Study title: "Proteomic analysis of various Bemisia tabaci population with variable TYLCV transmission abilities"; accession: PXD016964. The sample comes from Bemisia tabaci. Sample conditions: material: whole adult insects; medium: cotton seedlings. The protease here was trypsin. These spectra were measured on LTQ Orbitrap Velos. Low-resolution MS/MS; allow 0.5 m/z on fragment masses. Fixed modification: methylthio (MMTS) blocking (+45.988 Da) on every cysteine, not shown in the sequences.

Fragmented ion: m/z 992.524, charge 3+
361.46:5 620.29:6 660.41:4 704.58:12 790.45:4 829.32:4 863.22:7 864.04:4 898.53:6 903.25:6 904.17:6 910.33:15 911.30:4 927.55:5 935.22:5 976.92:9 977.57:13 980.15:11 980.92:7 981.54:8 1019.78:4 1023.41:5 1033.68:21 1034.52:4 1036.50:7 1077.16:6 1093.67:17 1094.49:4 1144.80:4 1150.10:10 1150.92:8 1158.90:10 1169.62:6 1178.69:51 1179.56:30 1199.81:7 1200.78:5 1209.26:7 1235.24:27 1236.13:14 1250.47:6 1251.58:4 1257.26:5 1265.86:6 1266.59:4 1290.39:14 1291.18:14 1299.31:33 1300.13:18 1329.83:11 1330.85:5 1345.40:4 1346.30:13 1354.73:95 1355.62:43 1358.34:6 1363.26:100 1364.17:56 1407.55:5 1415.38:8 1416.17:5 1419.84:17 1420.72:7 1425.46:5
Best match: HIQQLGLNLYATTDREVISYTLQGNK (99%)
Modifications: none | Chemical formula: C131H211N37O42 | Calculated mass: 2974.5512 Da | Explained intensity: 48% | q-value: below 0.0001 | Protein match: Uncharacterized protein (BEMITA_LOCUS8091, A0A9P0AEW0) | Protein positions: 98-123 | Species: Bemisia tabaci | Neutral mass: 2974.550 Da
Fragment assignments:
361.46 5 n/a
620.29 6 b(5)
660.41 4 n/a
704.58 12 y(12)(2+)
790.45 4 b(7)
829.32 4 n/a
863.22 7 n/a
864.04 4 n/a
898.53 6 y(16)(2+)
903.25 6 n/a
904.17 6 n/a
910.33 15 y(8)
911.30 4 y(8) iso1
927.55 5 b(16)(2+)
935.22 5 n/a
976.92 9 b(17)(2+)
977.57 13 n/a
980.15 11 y(17)(2+)
980.92 7 n/a
981.54 8 n/a
1019.78 4 n/a
1023.41 5 y(9)
1033.68 21 b(18)(2+)
1034.52 4 n/a
1036.50 7 y(18)(2+)
1077.16 6 b(19)(2+)
1093.67 17 y(19)(2+)
1094.49 4 n/a
1144.80 4 n/a
1150.10 10 n/a
1150.92 8 n/a
1158.90 10 b(20)(2+)
1169.62 6 n/a
1178.69 51 y(21)(2+)
1179.56 30 n/a
1199.81 7 n/a
1200.78 5 n/a
1209.26 7 b(21)(2+)
1235.24 27 y(22)(2+)
1236.13 14 n/a
1250.47 6 n/a
1251.58 4 n/a
1257.26 5 n/a
1265.86 6 b(22)(2+)
1266.59 4 n/a
1290.39 14 y(23)-18(2+)
1291.18 14 n/a
1299.31 33 y(23)(2+)
1300.13 18 n/a
1329.83 11 b(23)(2+)
1330.85 5 n/a
1345.40 4 n/a
1346.30 13 n/a
1354.73 95 n/a
1355.62 43 n/a
1358.34 6 b(24)(2+)
1363.26 100 y(24)(2+)
1364.17 56 n/a
1407.55 5 n/a
1415.38 8 b(25)(2+)
1416.17 5 n/a
1419.84 17 y(25)(2+)
1420.72 7 n/a
1425.46 5 n/a